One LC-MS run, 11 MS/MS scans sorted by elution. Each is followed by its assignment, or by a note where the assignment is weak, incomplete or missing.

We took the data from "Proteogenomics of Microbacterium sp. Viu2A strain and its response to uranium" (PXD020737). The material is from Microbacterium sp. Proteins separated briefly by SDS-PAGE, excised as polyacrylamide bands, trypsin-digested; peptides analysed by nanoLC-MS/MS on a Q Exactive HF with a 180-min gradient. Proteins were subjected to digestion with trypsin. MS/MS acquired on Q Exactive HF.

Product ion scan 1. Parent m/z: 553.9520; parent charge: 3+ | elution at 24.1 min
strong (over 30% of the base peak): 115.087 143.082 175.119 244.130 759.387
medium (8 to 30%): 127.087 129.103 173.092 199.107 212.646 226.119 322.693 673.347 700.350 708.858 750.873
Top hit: AATAAESEREALRER
Probability: 90%
From protein: Chromosome segregation protein SMC (smc, A0ACD4B1L5)
Assignments: 175.119 y1, 322.693 y5²⁺, 673.347 y11²⁺, 708.858 y12²⁺, 759.387 y13²⁺, 143.082 b2, 244.130 b3, 700.350 y12-NH3²⁺, 750.873 y13-NH3²⁺, 226.119 b3-H2O, 115.087 a2, 173.092 AT internal

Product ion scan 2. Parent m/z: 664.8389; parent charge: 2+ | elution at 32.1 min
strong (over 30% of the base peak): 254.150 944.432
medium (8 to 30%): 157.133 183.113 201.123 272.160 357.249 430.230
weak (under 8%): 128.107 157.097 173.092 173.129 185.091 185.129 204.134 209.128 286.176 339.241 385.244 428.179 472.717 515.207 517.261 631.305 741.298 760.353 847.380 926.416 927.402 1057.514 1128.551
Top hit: VTAIPSENSPEGK
Probability: 99%
Assignments: 204.134 y2, 430.230 y4, 517.261 y5, 631.305 y6, 760.353 y7, 847.380 y8, 944.432 y9, 472.717 y9²⁺, 1057.514 y10, 1128.551 y11, 201.123 b2, 272.160 b3, 385.244 b4, 926.416 y9-H2O, 927.402 y9-NH3, 183.113 b2-H2O, 254.150 b3-H2O, 173.129 a2, 357.249 a4, 157.097 PS-CO internal, 157.133 AI-CO internal, 173.092 TA internal, 185.091 PS internal, 185.129 AI internal, 286.176 TAI internal, 428.179 PSEN internal, 515.207 PSENS internal

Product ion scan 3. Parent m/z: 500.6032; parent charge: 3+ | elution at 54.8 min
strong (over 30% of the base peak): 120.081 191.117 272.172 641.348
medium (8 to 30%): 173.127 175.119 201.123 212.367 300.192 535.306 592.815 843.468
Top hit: FAPDGTRLEGPALR
Probability: 90%
Assignments: 175.119 y1, 535.306 y10²⁺, 592.815 y11²⁺, 641.348 y12²⁺, 191.117 a2, 120.081 imm F

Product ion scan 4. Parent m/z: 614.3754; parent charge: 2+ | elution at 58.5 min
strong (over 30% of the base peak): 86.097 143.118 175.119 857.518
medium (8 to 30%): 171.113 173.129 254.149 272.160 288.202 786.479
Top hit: GLTVAQLKELR
Probability: 99%
From protein: 50S ribosomal protein L10 (rplJ, A0ACD4B453)
Assignments: 175.119 y1, 288.202 y2, 786.479 y6, 857.518 y7, 171.113 b2, 272.160 b3, 254.149 b3-H2O, 143.118 a2, 86.097 imm L/I

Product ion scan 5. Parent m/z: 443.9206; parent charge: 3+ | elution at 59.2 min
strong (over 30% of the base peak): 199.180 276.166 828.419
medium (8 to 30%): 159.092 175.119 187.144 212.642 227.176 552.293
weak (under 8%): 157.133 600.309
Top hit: LILDIAGSRDTR
Probability: 90%
Assignments: 175.119 y1, 276.166 y2, 552.293 y10²⁺, 227.176 b2, 199.180 a2

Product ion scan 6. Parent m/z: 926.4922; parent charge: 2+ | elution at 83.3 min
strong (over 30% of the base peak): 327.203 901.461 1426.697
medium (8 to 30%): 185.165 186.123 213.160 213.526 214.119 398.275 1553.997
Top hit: IVNVPEDLAPDELTAQK
Probability: 90%
Assignments: 901.461 y8, 1426.697 y13, 213.160 b2, 327.203 b3, 185.165 a2, 186.123 VN-CO internal, 214.119 VN internal

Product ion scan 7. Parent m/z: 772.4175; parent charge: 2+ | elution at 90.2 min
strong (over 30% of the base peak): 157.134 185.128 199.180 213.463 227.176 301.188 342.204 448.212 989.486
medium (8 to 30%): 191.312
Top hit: LIDLTTLEGADTPGK
Probability: 60%
Assignments: 301.188 y3, 227.176 b2, 342.204 b3, 199.180 a2

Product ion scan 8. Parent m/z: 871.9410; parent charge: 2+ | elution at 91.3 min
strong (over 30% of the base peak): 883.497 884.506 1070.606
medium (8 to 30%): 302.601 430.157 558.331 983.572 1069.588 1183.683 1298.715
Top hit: MGDAADLSVPLDVQVGR
Probability: 60%
Assignments: 558.331 y5, 883.497 y8, 1069.588 y10, 884.506 y8 iso1

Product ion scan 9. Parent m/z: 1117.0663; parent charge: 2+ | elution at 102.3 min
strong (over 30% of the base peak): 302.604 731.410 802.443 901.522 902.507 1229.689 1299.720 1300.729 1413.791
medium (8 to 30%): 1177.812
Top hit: SGETEDTTIADLVVATNAGQIK
Probability: 60%
Assignments: 731.410 y7, 802.443 y8, 901.522 y9, 1299.720 y13, 1300.729 y13 iso1

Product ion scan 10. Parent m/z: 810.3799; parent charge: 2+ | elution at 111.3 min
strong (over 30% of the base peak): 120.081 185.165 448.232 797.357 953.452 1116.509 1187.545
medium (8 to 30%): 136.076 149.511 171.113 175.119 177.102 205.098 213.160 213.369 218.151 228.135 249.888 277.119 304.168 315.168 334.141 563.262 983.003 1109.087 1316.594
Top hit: VGFEAYGVSFDWSR
Probability: 99%
From protein: Leucine--tRNA ligase (leuS, A0A4Y4B777)
Assignments: 175.119 y1, 448.232 y3, 563.262 y4, 797.357 y6, 953.452 y8, 1116.509 y9, 1187.545 y10, 1316.594 y11, 304.168 b3, 177.102 GF-CO internal, 205.098 GF internal, 277.119 FE internal, 334.141 GFE internal, 120.081 imm F, 136.076 imm Y

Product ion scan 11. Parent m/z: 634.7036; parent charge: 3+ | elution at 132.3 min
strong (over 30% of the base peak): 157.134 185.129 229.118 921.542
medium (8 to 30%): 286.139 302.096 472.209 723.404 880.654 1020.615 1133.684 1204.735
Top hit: ALLDADVALVVVKEFTAK
Probability: 90%
From protein: Signal recognition particle protein (ffh, A0AAD3ZZP9)
Assignments: 723.404 y6, 921.542 y8, 1020.615 y9, 1133.684 y10, 1204.735 y11, 185.129 b2, 157.134 a2, 229.118 LD internal, 286.139 ADV internal